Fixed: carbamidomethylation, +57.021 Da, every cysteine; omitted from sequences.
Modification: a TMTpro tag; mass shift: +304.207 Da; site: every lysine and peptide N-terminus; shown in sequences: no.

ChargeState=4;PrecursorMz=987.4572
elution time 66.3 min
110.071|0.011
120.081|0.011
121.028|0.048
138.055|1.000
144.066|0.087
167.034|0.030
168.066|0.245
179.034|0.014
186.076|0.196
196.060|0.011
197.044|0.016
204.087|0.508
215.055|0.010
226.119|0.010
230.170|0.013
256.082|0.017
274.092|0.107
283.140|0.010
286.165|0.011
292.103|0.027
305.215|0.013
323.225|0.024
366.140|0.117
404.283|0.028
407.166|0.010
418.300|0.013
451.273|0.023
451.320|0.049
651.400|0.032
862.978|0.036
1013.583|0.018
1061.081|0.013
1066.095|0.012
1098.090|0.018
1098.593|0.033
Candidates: no reliable match
Neutral mass: 3945.800 Da

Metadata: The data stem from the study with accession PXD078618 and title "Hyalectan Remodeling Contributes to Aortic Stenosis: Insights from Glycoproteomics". Species sampled: Homo sapiens. The sample: material: aortic valve leaflet; extract: guanidine HCl extract, glycopeptide enriched (HILIC-Z); multiplexed groups: control valve, noncalcified and calcified regions of diseased valve, pooled reference. Protease used: trypsin. Precursors were fragmented using HCD; instrument: Orbitrap Ascend.